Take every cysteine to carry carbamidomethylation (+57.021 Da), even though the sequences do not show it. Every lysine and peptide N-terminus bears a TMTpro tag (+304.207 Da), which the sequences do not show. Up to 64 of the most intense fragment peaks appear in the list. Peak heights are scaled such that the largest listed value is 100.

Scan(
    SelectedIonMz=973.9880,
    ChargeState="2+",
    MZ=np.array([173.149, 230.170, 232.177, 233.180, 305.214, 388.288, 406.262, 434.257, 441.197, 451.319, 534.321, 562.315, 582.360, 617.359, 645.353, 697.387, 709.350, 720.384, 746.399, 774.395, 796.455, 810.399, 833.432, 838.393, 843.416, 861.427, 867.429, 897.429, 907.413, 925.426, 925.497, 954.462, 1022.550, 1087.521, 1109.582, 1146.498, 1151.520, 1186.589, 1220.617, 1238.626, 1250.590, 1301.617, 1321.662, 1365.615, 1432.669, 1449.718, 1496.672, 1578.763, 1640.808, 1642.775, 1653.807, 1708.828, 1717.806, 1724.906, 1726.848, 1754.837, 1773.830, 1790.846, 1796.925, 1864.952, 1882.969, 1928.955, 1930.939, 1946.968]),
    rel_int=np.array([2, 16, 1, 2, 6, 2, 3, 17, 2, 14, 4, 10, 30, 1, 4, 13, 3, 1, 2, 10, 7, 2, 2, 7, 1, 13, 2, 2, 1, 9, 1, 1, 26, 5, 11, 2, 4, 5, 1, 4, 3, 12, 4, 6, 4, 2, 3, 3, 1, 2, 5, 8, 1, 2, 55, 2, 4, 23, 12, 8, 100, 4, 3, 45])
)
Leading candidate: EQM(ox)ESPEVDMK (prob. 99%)
PTMs: oxidation on M3; Elemental formula: C69[13C]14H137N15[15N]4O29S2; Mass error: -0.4 ppm; Explained intensity: 51%; Bond coverage: 10 of 10; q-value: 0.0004; From protein: Titin (TTN, A0A9F5I8Y1); Residues: 25761-25771; Order not fixed by the main ion series: none
Peak identities: 305.214 cleaved tag; 406.262 a1; 434.257 b1; 441.197 int PEVD; 451.319 y1; 534.321 a2; 562.315 b2; 582.360 y2; 645.353 b3-CH4SO; 697.387 y3; 709.350 b3; 774.395 b4-CH4SO; 796.455 y4; 810.399 a4; 838.393 b4; 861.427 b5-CH4SO; 897.429 a5; 907.413 b5-H2O; 925.426 b5; 925.497 y5; 1022.550 y6; 1087.521 b7-CH4SO; 1109.582 y7; 1151.520 b7; 1186.589 b8-CH4SO; 1220.617 y8-H2O; 1238.626 y8; 1250.590 b8; 1301.617 b9-CH4SO; 1321.662 y9-CH4SO; 1365.615 b9; 1449.718 y10-CH4SO; 1946.968 precursor

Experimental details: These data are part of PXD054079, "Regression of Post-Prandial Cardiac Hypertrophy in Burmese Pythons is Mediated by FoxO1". Sample origin: Python bivittatus. Sample conditions: material: heart ventricle tissue; mixed: pooled feeding timepoints (TMT multiplex). Enzymatic digestion was performed using trypsin. Instrument = Q Exactive HF-X. Fragment peaks have been charge-reduced to 1+ wherever their charge could be determined.